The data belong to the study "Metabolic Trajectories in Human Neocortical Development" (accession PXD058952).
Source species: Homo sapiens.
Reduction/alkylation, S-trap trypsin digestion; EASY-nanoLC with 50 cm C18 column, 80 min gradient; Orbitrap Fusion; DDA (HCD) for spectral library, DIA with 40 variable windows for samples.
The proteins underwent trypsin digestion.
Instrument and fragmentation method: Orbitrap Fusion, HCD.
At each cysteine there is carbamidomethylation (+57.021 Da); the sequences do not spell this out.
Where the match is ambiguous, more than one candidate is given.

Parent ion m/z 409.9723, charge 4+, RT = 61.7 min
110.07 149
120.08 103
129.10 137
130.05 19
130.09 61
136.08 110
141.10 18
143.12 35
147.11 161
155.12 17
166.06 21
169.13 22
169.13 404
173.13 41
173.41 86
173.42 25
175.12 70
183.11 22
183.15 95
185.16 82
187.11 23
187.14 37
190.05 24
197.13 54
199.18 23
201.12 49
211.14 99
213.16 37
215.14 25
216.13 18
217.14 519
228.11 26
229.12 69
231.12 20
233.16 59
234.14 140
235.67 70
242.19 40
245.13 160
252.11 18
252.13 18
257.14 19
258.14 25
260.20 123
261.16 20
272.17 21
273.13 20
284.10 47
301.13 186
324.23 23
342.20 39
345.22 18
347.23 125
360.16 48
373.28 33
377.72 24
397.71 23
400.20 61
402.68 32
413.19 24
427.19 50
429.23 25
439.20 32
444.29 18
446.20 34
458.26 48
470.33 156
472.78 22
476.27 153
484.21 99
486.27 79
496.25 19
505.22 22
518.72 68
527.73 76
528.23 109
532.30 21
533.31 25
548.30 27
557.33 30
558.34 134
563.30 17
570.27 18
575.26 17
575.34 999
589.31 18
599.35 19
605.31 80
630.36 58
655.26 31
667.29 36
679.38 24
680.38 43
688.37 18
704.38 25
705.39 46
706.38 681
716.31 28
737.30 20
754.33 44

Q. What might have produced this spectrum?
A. {"YHVMANHNSLPILK": 0.99}

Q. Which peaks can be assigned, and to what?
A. 301.13 is b2; 147.11 is y1; 470.33 is y4; 110.07 is immonium H; 129.10 is y1-18; 260.20 is y2; 136.08 is immonium Y; 484.21 is b8^2; 527.73 is b9^2; 235.67 is y4^2; 518.72 is b9-18^2; 130.09 is y1-17; 400.20 is b3; 427.19 is b7^2; 242.19 is y2-18; 187.14 is y3^2; 373.28 is y3; 716.31 is b6; 273.13 is a2; 575.26 is b10-18^2